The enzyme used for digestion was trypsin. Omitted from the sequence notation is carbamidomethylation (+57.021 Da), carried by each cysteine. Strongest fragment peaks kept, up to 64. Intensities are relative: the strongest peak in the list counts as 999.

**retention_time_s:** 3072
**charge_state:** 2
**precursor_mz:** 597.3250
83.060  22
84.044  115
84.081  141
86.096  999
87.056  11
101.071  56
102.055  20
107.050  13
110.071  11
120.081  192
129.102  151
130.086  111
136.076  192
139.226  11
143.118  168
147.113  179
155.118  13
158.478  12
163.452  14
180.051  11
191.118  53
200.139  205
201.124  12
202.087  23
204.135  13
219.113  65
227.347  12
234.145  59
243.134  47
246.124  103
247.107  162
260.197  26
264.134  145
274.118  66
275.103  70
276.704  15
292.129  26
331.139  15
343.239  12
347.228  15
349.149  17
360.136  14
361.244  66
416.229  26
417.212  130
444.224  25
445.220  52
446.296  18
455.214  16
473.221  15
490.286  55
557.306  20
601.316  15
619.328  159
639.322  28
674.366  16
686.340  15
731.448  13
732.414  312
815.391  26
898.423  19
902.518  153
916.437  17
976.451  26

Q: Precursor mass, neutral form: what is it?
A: By the relation M = (m/z − 1.00728) × 2, M is 1192.635 Da.

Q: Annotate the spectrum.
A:
86.10  imm. L/I
732.41  y6
136.08  imm. Y
147.11  y1
619.33  y5
902.52  y8
129.10  y1-H2O
264.13  a2
84.08  imm. K-NH3
84.04  imm. E-H2O
130.09  y1-NH3
275.10  b2-NH3
274.12  b2-H2O
361.24  y3
101.07  a1
490.29  y4
243.13  int. IE
292.13  b2
260.20  y2
815.39  b7-H2O
444.22  b4-H2O
102.06  imm. E
557.31  b5-H2O
349.15  b3
916.44  b8-H2O
601.32  y5-H2O
331.14  b3-H2O
473.22  int. IEET

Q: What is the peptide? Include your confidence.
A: QYGIIEETLK (prob. 0.99)

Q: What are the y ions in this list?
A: y1, y2, y3, y4, y5, y6 and y8.